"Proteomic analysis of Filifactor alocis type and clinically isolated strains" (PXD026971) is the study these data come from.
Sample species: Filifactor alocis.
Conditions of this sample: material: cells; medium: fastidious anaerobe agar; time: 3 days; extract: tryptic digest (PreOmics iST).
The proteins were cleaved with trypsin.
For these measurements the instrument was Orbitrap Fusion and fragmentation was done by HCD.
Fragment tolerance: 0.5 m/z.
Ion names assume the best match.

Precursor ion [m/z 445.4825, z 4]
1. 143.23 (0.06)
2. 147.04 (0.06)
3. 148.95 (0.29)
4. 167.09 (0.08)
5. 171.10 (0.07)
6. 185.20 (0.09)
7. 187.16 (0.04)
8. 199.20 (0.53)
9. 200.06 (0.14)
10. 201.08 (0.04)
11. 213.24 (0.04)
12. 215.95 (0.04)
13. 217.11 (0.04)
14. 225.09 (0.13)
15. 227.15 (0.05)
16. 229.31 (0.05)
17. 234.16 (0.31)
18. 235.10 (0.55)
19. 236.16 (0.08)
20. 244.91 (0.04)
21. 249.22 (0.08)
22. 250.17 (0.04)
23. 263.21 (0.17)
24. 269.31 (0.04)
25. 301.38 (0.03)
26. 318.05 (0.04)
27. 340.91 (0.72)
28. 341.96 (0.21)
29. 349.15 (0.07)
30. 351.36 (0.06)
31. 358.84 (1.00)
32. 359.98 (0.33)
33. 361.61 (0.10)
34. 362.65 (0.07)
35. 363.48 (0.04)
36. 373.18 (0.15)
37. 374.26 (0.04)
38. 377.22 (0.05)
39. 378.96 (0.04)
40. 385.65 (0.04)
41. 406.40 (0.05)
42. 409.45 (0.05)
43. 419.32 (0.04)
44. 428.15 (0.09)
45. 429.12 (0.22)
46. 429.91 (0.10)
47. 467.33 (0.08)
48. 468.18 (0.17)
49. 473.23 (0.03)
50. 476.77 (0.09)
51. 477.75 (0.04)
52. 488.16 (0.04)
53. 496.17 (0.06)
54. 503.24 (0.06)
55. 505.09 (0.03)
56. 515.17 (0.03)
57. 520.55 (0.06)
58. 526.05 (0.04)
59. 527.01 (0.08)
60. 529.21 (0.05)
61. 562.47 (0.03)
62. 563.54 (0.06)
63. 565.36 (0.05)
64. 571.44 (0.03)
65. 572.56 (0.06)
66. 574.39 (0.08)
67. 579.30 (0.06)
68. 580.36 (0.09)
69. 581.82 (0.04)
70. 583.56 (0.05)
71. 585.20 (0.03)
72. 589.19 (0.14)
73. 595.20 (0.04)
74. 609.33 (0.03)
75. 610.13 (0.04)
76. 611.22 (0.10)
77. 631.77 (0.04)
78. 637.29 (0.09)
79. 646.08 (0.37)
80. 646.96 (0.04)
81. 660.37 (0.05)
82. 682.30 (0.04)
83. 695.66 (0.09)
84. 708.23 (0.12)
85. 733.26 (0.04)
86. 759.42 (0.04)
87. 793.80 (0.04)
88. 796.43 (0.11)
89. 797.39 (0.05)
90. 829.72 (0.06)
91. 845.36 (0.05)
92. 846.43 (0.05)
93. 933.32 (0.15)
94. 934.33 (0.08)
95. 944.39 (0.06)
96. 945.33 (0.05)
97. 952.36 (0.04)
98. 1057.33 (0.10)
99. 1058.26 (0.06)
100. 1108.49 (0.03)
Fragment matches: y1 at 147.04, y2 at 234.16, y3 at 349.15, y6 at 682.30, y7 at 796.43, y8 at 933.32, y8^2 at 467.33, y10^2 at 589.19, y11^2 at 646.08, y12^2 at 695.66, b2 at 227.15, y4-H2O at 428.15, y4-NH3 at 429.12, y10-H2O^2 at 580.36, a2 at 199.20, y7 isotope at 797.39, y8 isotope at 934.33
Top candidate: LIYVLDEHNVHPDSK (prob. 99%)
Formula: C80H123N21O25
Matched intensity: 25%
Bond coverage: 10 of 14
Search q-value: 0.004
Organism: Filifactor alocis
Residues whose order the peaks leave open: D6-E7, V10-P12